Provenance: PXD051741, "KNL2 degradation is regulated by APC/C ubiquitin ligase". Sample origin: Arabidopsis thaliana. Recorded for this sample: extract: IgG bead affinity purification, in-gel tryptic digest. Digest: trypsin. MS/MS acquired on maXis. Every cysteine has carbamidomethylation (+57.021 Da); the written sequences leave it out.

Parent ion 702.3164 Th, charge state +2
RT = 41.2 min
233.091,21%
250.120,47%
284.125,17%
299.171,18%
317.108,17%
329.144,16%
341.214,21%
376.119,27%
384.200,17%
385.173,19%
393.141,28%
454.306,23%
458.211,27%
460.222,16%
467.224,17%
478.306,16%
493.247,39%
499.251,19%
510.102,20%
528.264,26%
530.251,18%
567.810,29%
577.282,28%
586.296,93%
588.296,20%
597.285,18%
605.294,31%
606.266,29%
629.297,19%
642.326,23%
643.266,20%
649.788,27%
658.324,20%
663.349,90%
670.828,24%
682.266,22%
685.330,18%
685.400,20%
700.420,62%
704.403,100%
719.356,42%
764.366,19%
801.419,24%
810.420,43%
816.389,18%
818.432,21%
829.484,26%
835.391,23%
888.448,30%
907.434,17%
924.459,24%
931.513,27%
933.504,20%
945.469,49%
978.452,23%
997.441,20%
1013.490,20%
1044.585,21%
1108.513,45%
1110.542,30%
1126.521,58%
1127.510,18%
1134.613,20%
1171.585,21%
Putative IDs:
#1 NYDSNFGLNMTK - confident, 99%
Mods: none
Chemical formula: C60H90N16O21S
Mass error: -0.3 ppm
Order not shown by the fragments: N1-Y2, G7-L8, N9-K12
Peaks accounted for: 250.120 [a2]; 317.108 [int. DSN]; 376.119 [b3-NH3]; 393.141 [b3]; 460.222 [int. LNMT]; 493.247 [y4]; 663.349 [y6]; 810.420 [y7]; 907.434 [y8-NH3]; 924.459 [y8]; 1108.513 [y10-H2O]; 1126.521 [y10]